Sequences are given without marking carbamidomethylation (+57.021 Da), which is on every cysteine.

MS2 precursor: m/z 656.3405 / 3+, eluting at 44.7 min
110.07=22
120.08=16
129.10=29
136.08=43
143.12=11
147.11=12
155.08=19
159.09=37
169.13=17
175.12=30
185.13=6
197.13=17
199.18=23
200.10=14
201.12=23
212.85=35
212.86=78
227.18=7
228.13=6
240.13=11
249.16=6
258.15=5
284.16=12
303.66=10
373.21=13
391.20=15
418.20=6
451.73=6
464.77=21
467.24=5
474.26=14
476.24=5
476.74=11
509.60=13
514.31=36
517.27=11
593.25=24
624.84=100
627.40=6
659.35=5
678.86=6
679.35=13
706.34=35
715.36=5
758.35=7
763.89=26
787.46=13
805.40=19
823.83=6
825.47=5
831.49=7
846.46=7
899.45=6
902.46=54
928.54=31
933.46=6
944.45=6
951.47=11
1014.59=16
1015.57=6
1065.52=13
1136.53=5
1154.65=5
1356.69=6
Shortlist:
* LGSLM[Oxidation]QYETPGFLPNKR [90%]
Modified residues: oxidation on M5 | Error: +0.7 ppm | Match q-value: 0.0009 | From protein: Tetratricopeptide repeat protein 13 (TTC13, Q8NBP0)
Annotation:
120.08: F immonium
136.08: Y immonium
143.12: a2
175.12: y1
240.13: b3-H2O
258.15: b3
464.77: y8(2+)
514.31: y4
627.40: y5
831.49: y7
928.54: y8
1136.53: b10
Probably mixed in: LLHSFHSELPVLSDSER, 3+, precursor 656.01. Ions: b2 227.18, y3 391.20, y5 593.25, y6 706.34, y7 805.40, y8 902.46, b8 951.47

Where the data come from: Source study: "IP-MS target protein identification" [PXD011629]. Monoclonal antibodies were used to immunoprecipitate their target proteins from cell culture extracts, maize or zebrafish tissue lysates. The specific bands, identified by comparison with a negative antibody control on SDS-PAGE and Western blot, were excised and analysed by LC-MS/MS to identify the antigen. Recorded for this sample: material: SDS-PAGE gel band of immunoprecipitate; treatment: immunoprecipitation with monoclonal antibody; extract: antibody pull-down, in-gel digest. Protein digestion was performed with trypsin. Fragmentation type: HCD.